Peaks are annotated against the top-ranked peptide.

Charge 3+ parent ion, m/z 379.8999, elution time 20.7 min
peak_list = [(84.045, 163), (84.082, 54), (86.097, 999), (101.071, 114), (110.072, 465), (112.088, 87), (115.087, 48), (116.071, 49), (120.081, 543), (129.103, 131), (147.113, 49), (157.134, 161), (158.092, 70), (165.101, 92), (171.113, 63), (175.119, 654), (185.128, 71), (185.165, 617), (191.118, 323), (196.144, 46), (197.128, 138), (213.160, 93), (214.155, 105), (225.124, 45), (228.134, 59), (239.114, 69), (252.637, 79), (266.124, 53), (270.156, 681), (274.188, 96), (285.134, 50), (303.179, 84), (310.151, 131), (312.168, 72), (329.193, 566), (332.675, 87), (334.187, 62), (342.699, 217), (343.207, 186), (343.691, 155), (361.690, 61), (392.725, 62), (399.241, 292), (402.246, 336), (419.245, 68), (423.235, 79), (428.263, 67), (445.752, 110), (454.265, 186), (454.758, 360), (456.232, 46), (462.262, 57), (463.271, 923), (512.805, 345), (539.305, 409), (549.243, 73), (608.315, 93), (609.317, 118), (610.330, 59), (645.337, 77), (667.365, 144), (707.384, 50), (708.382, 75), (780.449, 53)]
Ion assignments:
84.05: imm. Q-NH3
86.10: imm. L/I
101.07: imm. Q
112.09: imm. R-NH3
158.09: y1-NH3
171.11: int. LG
175.12: y1
185.17: a2
213.16: b2
228.13: int. VQ
334.19: y7-NH3²⁺
342.70: y7²⁺
343.21: y3
399.24: y8²⁺
454.76: y9-NH3²⁺
463.27: y9²⁺
512.81: y10²⁺
667.37: y7-NH3
780.45: y8-NH3
ID: LVQLGGARPAR (99%)
PTMs: none
Elemental formula: C49H88N18O13
Error: +0.0 ppm
Explained intensity: 46%
Bonds covered: 6 of 10
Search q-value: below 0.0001
Organism: Frankia alni
Residues the ladder does not order: G5-R8, P9-A10
Probably co-isolated: THAIGQVVPGR, charge 3, m/z 378.88; its peaks: b2 239.11, b3 310.15, y3 329.19, b4 423.24, y4 428.26, b6 608.32, b7 707.38

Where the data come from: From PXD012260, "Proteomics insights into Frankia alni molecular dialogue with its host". The origin of the sample is Frankia alni ACN14a. Sample details: strain: ACN14a. Protein digestion was performed with trypsin. Acquisition was done on Q Exactive.